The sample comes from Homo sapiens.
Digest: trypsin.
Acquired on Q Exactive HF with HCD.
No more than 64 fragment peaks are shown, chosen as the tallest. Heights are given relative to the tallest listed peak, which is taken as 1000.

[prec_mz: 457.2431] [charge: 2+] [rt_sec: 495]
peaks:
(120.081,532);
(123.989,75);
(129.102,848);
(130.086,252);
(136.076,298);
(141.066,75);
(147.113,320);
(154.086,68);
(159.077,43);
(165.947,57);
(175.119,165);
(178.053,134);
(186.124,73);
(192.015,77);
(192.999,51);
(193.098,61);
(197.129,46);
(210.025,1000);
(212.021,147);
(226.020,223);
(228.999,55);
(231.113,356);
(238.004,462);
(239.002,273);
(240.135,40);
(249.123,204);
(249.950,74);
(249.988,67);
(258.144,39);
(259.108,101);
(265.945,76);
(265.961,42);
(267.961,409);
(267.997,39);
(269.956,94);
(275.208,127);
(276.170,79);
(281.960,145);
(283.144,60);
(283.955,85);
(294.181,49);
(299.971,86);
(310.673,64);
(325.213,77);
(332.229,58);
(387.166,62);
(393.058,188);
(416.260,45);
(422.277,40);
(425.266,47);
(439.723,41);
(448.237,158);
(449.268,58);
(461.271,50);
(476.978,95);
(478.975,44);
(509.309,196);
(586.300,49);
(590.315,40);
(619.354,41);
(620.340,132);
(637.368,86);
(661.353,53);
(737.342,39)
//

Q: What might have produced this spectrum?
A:
#1 EFQSFKK, 0.99

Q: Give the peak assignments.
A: 120.081 = imm F, 129.102 = y1-H2O, 130.086 = y1-NH3, 147.113 = y1, 249.123 = a2, 259.108 = b2-H2O, 275.208 = y2, 310.673 = y5-NH3++, 387.166 = b3-H2O, 422.277 = y3, 448.237 = parent-H2O++, 509.309 = y4, 619.354 = y5-H2O, 620.340 = y5-NH3, 637.368 = y5

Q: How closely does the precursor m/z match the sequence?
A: The m/z should be 457.2425 in theory, so the error is +1.2 ppm.

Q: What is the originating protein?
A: NACHT, LRR and PYD domains-containing protein 11 (NLRP11, P59045), residues 22 to 28.